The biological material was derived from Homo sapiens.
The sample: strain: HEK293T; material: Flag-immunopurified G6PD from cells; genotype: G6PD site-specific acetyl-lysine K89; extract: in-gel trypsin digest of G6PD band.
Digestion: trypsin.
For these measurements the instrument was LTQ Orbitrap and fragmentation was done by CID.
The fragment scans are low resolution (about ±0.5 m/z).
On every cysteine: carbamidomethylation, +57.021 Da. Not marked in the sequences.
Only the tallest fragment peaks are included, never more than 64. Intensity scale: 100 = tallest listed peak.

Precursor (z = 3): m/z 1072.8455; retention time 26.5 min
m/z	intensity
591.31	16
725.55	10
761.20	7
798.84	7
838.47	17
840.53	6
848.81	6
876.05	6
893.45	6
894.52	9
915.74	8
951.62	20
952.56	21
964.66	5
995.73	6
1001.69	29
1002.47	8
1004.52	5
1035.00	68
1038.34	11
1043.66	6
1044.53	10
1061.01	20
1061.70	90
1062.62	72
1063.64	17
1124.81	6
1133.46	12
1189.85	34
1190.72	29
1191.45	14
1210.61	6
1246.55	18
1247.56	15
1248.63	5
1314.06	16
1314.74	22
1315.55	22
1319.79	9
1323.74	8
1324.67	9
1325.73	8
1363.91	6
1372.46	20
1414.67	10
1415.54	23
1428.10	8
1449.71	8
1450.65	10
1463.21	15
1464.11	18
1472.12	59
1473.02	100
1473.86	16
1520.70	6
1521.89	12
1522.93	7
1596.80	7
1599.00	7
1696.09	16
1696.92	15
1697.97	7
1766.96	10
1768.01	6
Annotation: y5 (591.31), b6 (725.55), b7 (838.47), b14^2+ (848.81), y8 (894.52), b8 (951.62), y26^3+ (1001.69), y10-H2O (1044.53), b9-H2O (1061.70), y10 (1062.62), y10 isotope (1063.64), y20-H2O^2+ (1124.81), y20^2+ (1133.46), y21^2+ (1189.85), y11 (1190.72), b10 (1210.61), b23^2+ (1314.06), y23^2+ (1315.55), y12 (1319.79), b11 (1323.74), y24^2+ (1372.46), b25^2+ (1414.67), y13 (1450.65), b26-H2O^2+ (1463.21), b26^2+ (1472.12), y14 or b27^2+ (1521.89), b13 (1596.80), b14 (1696.09), b14 isotope (1696.92), b15 (1766.96), b15 isotope (1768.01)
Best match: DVMQNHLLQMLCLVAMEKPASTN(+0.98)SDDVR - probable
Modified residues: deamidation on N23; Calculated mass: 3215.5083 Da; Intensity explained: 56%; Backbone bonds with an ion: 18 of 27; Species: Homo sapiens; Residues whose order the peaks leave open: D1-V2, M3-Q4, Q9-M10, C12-L13, P19-A20, S21-N23, S24-D25, V27-R28